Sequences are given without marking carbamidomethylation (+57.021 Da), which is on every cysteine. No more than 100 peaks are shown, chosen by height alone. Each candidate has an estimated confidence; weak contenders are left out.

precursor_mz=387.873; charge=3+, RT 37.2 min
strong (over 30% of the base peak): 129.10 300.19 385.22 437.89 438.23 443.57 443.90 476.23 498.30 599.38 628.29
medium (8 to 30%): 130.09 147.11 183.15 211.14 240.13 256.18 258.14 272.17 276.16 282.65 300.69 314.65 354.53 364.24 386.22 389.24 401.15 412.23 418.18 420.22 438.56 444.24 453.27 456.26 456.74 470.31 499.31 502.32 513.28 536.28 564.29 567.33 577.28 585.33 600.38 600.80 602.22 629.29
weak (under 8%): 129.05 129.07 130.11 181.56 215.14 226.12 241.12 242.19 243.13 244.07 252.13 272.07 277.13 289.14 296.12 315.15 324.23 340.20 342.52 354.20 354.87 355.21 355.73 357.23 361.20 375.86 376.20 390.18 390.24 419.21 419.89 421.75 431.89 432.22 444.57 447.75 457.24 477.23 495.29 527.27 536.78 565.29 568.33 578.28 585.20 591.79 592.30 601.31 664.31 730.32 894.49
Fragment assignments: 256.18 = b2, 272.17 = y2, 289.14 = y5^2, 355.21 = y3-64, 357.23 = a3, 385.22 = b3, 386.22 = b3 isotope, 412.23 = y4-64, 419.21 = y3, 470.31 = a4, 476.23 = y4, 477.23 = y4 isotope, 498.30 = b4, 499.31 = b4 isotope, 513.28 = y5-64, 567.33 = b5-18, 568.33 = b5-18 isotope, 577.28 = y5, 578.28 = y5 isotope, 585.33 = b5, 664.31 = y6
Call: RVELSTGM[Oxidation]PR
Confidence: firm, 99%
Mods: oxidation on M8 | Chemical formula: C47H84N16O16S | Calculated mass: 1160.5972 Da | Bonds covered: 7 of 9 | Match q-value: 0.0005 | Source protein: Serine/arginine-rich splicing factor 7 (Srsf7, Q8BL97) | Organism: Mus musculus | Neutral mass: 1160.597 Da | Peptide ends: one end was not made by the enzyme | Stretches of unproven order: R1-V2, P9-R10

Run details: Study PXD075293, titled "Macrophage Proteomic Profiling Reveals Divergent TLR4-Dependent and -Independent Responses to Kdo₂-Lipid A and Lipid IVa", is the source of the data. The biological source of the sample is Mus musculus. Recorded for this sample: strain: immortalized bone-marrow-derived macrophages (iBMDM); material: cells; genotype: wild type; treatment: Pam3CSK4 priming then transfected Kdo2-lipid A (double stimulation); time: 6 h priming then 24 h transfection. The enzyme used for digestion was trypsin. Instrument: LTQ Orbitrap Elite (fragmentation by HCD).